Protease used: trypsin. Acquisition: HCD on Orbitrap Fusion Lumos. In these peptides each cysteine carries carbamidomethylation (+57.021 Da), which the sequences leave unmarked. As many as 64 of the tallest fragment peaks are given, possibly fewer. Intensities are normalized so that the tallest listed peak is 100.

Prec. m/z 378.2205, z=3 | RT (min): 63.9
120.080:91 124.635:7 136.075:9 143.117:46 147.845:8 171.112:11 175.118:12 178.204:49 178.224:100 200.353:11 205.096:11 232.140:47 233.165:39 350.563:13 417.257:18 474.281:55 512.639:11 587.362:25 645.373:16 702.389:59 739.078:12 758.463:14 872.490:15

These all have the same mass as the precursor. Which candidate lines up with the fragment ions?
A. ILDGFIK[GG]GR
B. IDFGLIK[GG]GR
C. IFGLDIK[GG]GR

Select C (IFGLDIK[GG]GR).

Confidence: almost certain, 99%
Assigned peaks:
| m/z | ion |
|---|---|
| 120.080 | immonium F |
| 143.117 | internal GL-CO |
| 171.112 | internal GL |
| 175.118 | y1+ |
| 205.096 | internal FG |
| 232.140 | y2+ |
| 233.165 | a2+ |
| 474.281 | y3+ |
| 587.362 | y4+ |
| 702.389 | y5+ |
| 872.490 | y7+ |